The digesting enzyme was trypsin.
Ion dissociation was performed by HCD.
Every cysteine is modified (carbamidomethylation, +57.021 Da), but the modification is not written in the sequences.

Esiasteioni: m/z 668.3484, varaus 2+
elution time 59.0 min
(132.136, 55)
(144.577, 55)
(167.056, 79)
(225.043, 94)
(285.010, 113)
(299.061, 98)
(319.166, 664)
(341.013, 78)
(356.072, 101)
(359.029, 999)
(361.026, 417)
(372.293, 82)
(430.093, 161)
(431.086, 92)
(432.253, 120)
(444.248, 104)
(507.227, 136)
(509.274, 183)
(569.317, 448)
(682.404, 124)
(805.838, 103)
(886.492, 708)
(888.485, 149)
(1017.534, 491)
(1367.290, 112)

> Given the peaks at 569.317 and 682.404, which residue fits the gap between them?
The spacing of 113.087 matches leucine or isoleucine (L/I), whose residue mass is 113.084.

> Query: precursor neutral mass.
The m/z less the proton mass (1.00728), all multiplied by 2, is 1334.682 Da.

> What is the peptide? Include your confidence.
[Acetyl]-YLMGFLHAVSR
ID confidence: 99%
Also possible: none close

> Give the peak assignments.
886.492 = y8+ | 319.166 = b2+ | 1017.534 = y9+ | 569.317 = y5+ | 509.274 = y9++ | 507.227 = b4+ | 682.404 = y6+ | 432.253 = y4+

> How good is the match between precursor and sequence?
Error +1.3 ppm vs. calculated m/z 668.3475.

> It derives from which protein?
Rho GTPase-activating protein 8 (ARHGAP8, P85298), residues 351 to 361.

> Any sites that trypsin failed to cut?
Zero.